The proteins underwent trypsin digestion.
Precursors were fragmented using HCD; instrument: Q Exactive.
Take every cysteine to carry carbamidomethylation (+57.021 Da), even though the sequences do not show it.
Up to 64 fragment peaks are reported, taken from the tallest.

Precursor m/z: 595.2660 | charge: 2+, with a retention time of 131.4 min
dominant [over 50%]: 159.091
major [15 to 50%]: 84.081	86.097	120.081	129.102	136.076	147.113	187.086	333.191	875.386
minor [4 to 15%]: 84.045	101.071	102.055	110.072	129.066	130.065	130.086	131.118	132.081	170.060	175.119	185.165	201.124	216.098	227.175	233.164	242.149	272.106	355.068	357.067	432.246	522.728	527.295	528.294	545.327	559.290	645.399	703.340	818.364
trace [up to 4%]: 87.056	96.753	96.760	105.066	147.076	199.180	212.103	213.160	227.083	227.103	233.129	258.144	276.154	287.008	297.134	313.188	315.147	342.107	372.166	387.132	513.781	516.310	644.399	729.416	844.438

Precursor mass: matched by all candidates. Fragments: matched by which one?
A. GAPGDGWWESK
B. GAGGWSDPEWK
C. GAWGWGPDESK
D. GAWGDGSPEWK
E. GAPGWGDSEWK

D (GAWGDGSPEWK). For the b and y ions, the match counts are 2 for A, 4 for B, 6 for C, 9 for D and 3 for E.

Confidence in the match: almost certain, 99%
Matched peaks: 84.045 (imm E-18); 84.081 (imm K-17); 101.071 (a2); 102.055 (imm E); 129.066 (b2); 129.102 (y1-18); 130.086 (y1-17); 147.113 (y1); 159.091 (imm W); 227.103 (int(PE)); 297.134 (b3-18); 315.147 (b3); 333.191 (y2); 372.166 (b4); 522.728 (y9-17^2); 559.290 (y4); 703.340 (y6); 818.364 (y7); 875.386 (y8)